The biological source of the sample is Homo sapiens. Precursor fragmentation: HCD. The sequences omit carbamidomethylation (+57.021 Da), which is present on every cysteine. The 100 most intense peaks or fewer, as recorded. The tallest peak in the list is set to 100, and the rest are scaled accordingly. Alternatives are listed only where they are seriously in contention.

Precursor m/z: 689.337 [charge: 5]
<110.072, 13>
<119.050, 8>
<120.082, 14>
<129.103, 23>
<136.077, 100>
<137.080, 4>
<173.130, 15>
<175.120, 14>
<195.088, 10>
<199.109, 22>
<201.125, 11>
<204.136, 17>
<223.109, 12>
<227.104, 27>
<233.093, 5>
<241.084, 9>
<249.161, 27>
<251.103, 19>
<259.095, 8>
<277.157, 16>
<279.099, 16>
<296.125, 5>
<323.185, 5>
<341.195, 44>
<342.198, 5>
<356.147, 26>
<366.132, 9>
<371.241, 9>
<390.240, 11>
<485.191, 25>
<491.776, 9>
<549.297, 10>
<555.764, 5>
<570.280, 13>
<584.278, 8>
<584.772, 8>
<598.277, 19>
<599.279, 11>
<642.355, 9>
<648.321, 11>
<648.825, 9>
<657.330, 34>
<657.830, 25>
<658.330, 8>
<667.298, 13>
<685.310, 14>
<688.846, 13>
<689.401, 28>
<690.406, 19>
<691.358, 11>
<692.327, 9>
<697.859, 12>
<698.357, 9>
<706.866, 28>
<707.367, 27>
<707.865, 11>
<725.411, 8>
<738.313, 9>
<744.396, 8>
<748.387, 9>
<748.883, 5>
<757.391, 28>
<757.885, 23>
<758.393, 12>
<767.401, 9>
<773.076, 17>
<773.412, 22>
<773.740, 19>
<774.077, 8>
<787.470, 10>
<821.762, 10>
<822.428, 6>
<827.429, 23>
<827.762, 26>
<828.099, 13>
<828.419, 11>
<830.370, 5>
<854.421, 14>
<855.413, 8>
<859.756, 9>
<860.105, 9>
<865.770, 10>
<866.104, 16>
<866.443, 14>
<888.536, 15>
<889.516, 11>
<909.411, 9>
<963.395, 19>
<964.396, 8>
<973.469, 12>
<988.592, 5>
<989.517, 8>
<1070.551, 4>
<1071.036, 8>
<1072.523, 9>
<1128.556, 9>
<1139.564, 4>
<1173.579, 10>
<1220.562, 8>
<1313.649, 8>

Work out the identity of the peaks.
y2 = 204.136, y3 = 341.195, y6 = 725.411, y8^2 = 491.776, y9^2 = 549.297, y11 = 1313.649, y11^2 = 657.330, y12^2 = 706.866, y13^2 = 757.391, y20^3 = 773.076, y21^3 = 827.429, y22^3 = 865.770, b2 = 227.104, b3 = 356.147, b4 = 485.191, b5 = 598.277, b6 = 685.310, b8 = 963.395, y1-H2O = 129.103, y3-H2O = 323.185, y11-H2O^2 = 648.321, y12-H2O^2 = 697.859, y13-H2O^2 = 748.387, b6-H2O = 667.298, b7-H2O = 830.370, a2 = 199.109, a5 = 570.280, int. LS-CO = 173.130, int. HG = 195.088, int. LS = 201.125, int. SY-CO = 223.109, int. SY-H2O = 233.093, int. EE-H2O = 241.084, int. YL-CO = 249.161, int. SY = 251.103, int. EE = 259.095, int. YL = 277.157, int. YD = 279.099, int. SYD = 366.132, immonium H = 110.072, immonium Y = 136.077, immonium Y isotope = 137.080, y3 isotope = 342.198, b5 isotope = 599.279, y11-H2O^2 isotope = 648.825, y11^2 isotope = 657.830, y11^2 2nd isotope = 658.330, y12-H2O^2 isotope = 698.357, y12^2 isotope = 707.367, y12^2 2nd isotope = 707.865, y13-H2O^2 isotope = 748.883, y20^3 isotope = 773.412, y20^3 2nd isotope = 773.740, y20^3 3rd isotope = 774.077, y21^3 isotope = 827.762, y21^3 2nd isotope = 828.099, y22^3 isotope = 866.104, y22^3 2nd isotope = 866.443, b8 isotope = 964.396

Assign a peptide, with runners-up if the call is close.
- PEEELSYDYSGRYLNLTVSEDKERLDHGK | 0.99

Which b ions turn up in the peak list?
b2, b3, b4, b5, b6 and b8.

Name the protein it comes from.
Histone-lysine N-methyltransferase SETMAR (SETMAR, Q53H47), residues 254 to 282.

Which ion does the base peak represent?
m/z 136.077 = immonium Y; the immonium ion of tyrosine.

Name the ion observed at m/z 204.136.
At m/z 204.136 the ion is y2, which denotes the last 2 residues (GK), charge 1+.